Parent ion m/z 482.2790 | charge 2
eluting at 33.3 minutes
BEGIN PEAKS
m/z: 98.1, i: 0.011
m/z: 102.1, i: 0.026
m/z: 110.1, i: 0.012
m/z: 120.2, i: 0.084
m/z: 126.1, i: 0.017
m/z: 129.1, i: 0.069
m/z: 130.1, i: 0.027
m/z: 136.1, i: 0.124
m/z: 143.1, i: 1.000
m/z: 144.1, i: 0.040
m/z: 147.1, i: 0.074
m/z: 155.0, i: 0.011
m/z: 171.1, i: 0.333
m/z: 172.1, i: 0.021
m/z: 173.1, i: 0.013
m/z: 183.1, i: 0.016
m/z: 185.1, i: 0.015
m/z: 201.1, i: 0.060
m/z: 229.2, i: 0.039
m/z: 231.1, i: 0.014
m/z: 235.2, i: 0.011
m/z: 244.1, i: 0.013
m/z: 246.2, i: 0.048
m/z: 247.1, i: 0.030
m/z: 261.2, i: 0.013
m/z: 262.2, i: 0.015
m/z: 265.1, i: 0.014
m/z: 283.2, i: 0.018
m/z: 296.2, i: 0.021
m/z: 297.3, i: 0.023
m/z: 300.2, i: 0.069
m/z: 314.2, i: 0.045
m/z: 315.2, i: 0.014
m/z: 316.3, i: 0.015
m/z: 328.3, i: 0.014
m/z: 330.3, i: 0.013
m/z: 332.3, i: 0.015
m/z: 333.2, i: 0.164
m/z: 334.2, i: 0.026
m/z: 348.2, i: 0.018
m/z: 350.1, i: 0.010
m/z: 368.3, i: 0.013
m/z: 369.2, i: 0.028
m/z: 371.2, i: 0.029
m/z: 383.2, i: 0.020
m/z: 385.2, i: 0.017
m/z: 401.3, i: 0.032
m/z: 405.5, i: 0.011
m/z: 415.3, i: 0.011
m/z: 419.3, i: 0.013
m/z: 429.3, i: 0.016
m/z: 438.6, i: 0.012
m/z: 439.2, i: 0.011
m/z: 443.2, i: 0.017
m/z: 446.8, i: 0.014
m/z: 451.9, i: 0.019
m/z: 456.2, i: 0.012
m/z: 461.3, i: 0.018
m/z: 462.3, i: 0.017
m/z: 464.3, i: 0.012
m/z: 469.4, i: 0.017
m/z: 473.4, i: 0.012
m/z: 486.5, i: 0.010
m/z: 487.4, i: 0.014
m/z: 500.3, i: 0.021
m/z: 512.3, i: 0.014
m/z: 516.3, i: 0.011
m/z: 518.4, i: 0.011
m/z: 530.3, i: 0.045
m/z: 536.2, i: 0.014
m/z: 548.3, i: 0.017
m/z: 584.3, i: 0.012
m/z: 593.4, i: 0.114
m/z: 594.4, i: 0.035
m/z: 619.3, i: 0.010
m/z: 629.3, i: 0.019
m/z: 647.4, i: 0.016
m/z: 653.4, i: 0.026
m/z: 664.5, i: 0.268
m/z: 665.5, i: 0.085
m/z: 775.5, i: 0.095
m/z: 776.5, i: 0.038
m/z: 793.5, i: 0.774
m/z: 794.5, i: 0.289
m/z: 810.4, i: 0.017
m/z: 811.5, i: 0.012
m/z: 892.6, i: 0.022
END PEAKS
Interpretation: AVEALFSVK
Confidence: 99%
Other possibilities: none
PTMs: none
Chemical formula: C45H74N10O13
Calculated monoisotopic mass: 962.5437 Da
Precursor mass error: -0.2 ppm
Intensity explained: 73%
Bonds covered: 7 of 8
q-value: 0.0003
Measured neutral mass: 962.543 Da
Stretches of unproven order: L5-F6
Peak assignments: imm(F) = 120.2, y1-H2O = 129.1, a2 = 143.1, y1 = 147.1, b2 = 171.1, y2-NH3 = 229.2, y2 = 246.2, y5^2+ = 297.3, b3 = 300.2, y3 = 333.2, b4 = 371.2, y5 = 593.4, y5 13C = 594.4, y6 = 664.5, y6 13C = 665.5, y7-H2O = 775.5, y7 = 793.5, y7 13C = 794.5, y8 = 892.6

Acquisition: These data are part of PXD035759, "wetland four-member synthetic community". Sample details: organism: Ruminiclostridium cellulolyticum + Desulfovibrio vulgaris + Methanospirillum hungatei + Methanosaeta concilii; strain: H10 + Hildenborough + JF-1 + GP6; material: cells (quad-culture cell pellet); medium: modified VM medium with 10 g/L cellulose. enzyme=trypsin. These are HCD spectra acquired on LTQ Orbitrap Elite. Fragments were measured at unit resolution, so match them within 0.5 m/z.